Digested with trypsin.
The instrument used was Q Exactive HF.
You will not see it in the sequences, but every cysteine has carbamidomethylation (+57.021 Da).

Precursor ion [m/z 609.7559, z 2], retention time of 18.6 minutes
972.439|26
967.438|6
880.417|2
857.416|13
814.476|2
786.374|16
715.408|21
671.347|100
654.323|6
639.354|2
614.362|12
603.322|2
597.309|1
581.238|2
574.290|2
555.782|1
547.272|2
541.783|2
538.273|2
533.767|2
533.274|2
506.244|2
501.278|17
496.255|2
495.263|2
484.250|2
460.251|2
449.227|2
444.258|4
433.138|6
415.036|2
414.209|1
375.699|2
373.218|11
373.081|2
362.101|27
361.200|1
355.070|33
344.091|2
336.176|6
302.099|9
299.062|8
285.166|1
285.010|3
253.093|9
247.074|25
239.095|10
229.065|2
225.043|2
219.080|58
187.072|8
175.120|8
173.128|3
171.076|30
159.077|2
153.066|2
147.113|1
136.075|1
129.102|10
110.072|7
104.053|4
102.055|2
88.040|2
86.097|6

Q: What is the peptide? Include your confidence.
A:
* DMDADPNSPTR (confident, 99%)

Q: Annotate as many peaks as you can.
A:
- 671.347: y6
- 219.080: a2
- 362.101: b3
- 972.439: y9
- 247.074: b2
- 786.374: y7
- 857.416: y8
- 373.218: y3
- 302.099: DAD internal
- 175.120: y1
- 187.072: DA internal
- 336.176: y6^2
- 433.138: b4
- 654.323: y6-17
- 104.053: immonium M
- 460.251: y4
- 229.065: b2-18
- 344.091: b3-18
- 88.040: a1
- 159.077: DA-28 internal
- 574.290: y5

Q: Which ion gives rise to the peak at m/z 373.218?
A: Peak at m/z 373.218, assigned y3: the last 3 residues (PTR), charge 1+.

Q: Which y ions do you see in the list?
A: y1, y3, y4, y5, y6, y7, y8 and y9.

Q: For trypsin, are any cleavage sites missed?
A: No.